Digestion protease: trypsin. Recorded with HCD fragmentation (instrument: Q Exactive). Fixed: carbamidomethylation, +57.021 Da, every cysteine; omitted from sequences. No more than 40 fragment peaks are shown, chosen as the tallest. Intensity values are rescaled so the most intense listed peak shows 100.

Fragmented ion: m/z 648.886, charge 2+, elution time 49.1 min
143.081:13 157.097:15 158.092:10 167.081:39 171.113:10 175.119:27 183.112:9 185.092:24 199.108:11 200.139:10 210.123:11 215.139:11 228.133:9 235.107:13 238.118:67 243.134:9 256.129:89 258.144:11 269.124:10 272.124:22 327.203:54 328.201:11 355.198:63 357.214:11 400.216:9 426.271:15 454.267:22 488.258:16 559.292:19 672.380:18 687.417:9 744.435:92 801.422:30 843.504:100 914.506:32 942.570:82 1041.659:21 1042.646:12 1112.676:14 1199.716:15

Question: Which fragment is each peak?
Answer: 175.119 -> y1 | 687.417 -> y7 | 744.435 -> y8 | 843.504 -> y9 | 942.570 -> y10 | 1112.676 -> y12 | 1199.716 -> y13 | 185.092 -> b2 | 256.129 -> b3 | 355.198 -> b4 | 454.267 -> b5 | 158.092 -> y1-NH3 | 328.201 -> y3-NH3 | 167.081 -> b2-H2O | 238.118 -> b3-H2O | 157.097 -> a2 | 228.133 -> a3 | 327.203 -> a4 | 426.271 -> a5 | 171.113 -> internal-AV | 258.144 -> internal-SAV | 357.214 -> internal-SAVV

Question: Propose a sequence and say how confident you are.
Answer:
#1 PSAVVVGATGILGR 99%